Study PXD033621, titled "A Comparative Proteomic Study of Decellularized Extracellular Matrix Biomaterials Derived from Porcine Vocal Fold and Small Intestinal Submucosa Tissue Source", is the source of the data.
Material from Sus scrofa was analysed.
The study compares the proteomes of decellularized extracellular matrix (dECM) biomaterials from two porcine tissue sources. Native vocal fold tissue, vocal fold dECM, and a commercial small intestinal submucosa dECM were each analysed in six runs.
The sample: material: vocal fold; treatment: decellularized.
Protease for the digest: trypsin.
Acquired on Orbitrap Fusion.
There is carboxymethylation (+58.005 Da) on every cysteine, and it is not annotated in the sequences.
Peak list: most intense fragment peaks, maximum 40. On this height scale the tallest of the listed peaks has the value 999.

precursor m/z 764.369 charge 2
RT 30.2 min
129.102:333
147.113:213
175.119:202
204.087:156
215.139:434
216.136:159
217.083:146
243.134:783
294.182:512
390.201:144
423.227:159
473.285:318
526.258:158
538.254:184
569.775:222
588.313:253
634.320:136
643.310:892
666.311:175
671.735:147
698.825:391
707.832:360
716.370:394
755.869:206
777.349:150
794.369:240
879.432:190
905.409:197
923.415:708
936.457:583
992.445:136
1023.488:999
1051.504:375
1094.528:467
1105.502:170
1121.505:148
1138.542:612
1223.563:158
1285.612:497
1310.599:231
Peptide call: IEFSKEQQDEFK [confident]
Formula: C68H102N16O24
Calculated mass: 1526.7253 Da
Intensity explained: 65%
Bond coverage: 11 of 11
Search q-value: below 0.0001
Fragment assignments: 147.11 is y1; 294.18 is y2; 423.23 is y3; 538.25 is y4; 666.31 is y5; 794.37 is y6; 923.42 is y7; 1051.50 is y8; 526.26 is y8^2+; 1138.54 is y9; 569.78 is y9^2+; 1285.61 is y10; 643.31 is y10^2+; 707.83 is y11^2+; 243.13 is b2; 390.20 is b3; 129.10 is y1-H2O; 777.35 is y6-NH3; 905.41 is y7-H2O; 1121.51 is y9-NH3; 698.83 is y11-H2O^2+; 716.37 is b6-H2O; 215.14 is a2; 216.14 is int. SK